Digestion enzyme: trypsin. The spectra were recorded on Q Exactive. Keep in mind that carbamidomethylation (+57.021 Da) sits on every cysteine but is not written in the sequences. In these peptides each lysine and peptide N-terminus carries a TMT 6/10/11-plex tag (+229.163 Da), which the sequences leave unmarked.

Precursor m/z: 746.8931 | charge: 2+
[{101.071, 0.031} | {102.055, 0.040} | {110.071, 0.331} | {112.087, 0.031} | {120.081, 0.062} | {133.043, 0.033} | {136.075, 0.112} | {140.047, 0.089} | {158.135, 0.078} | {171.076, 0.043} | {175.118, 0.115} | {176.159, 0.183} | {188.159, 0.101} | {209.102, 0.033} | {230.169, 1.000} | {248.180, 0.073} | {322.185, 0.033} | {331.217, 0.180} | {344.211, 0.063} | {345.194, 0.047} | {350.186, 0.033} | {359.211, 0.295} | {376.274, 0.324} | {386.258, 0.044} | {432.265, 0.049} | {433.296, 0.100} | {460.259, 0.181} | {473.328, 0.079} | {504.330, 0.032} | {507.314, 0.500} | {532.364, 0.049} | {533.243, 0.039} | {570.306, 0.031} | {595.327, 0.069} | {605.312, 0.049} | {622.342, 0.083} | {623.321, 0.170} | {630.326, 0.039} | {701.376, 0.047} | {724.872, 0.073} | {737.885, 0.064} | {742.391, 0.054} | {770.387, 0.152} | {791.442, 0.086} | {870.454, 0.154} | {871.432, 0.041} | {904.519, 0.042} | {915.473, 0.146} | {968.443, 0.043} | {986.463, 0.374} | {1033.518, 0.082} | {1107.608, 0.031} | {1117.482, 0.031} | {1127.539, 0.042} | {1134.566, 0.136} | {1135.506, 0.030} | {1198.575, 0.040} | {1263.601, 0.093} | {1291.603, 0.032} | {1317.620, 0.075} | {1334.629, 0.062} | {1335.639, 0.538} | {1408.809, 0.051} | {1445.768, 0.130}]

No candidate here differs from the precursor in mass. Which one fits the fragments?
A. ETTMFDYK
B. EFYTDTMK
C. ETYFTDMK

C

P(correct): 99%
Fragment assignments:
| m/z | ion |
|---|---|
| 102.055 | immonium E |
| 120.081 | immonium F |
| 136.075 | immonium Y |
| 230.169 | cleaved tag |
| 331.217 | a1 |
| 359.211 | b1 |
| 376.274 | y1 |
| 432.265 | a2 |
| 460.259 | b2 |
| 507.314 | y2 |
| 595.327 | a3 |
| 605.312 | b3-H2O |
| 622.342 | y3 |
| 623.321 | b3 |
| 737.885 | precursor-H2O 2+ |
| 742.391 | a4 |
| 770.387 | b4 |
| 870.454 | y5 |
| 871.432 | b5 |
| 986.463 | b6 |
| 1033.518 | y6 |
| 1134.566 | y7 |